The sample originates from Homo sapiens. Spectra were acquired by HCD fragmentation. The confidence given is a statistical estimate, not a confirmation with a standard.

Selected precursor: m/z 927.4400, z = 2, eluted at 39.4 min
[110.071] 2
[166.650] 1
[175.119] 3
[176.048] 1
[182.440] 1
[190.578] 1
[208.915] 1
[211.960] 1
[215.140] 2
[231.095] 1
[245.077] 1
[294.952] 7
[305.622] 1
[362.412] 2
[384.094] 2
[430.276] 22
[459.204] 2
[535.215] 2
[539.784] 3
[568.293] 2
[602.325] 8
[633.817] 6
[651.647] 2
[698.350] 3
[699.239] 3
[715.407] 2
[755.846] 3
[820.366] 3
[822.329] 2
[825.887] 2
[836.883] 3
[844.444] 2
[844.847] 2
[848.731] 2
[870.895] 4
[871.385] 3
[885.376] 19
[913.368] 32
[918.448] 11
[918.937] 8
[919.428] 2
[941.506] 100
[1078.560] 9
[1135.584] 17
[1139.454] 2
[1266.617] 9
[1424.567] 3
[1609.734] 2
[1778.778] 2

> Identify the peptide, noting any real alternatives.
LTEDEMGHPEIGDAIAR [near certain, 99%]

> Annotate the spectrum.
110.071: Imm-H | 175.119: y1 | 215.140: b2 | 231.095: internal-TE | 245.077: internal-ED | 430.276: y4 | 459.204: b4 | 539.784: y10++ | 568.293: y11++ | 602.325: y6 | 633.817: y12++ | 698.350: y13++ | 715.407: y7 | 755.846: y14++ | 820.366: y15++ | 844.444: y8 | 870.895: y16++ | 885.376: a8 | 913.368: b8 | 918.448: p-H2O++ | 918.937: p-NH3++ | 941.506: y9 | 1078.560: y10 | 1135.584: y11 | 1139.454: b10 | 1266.617: y12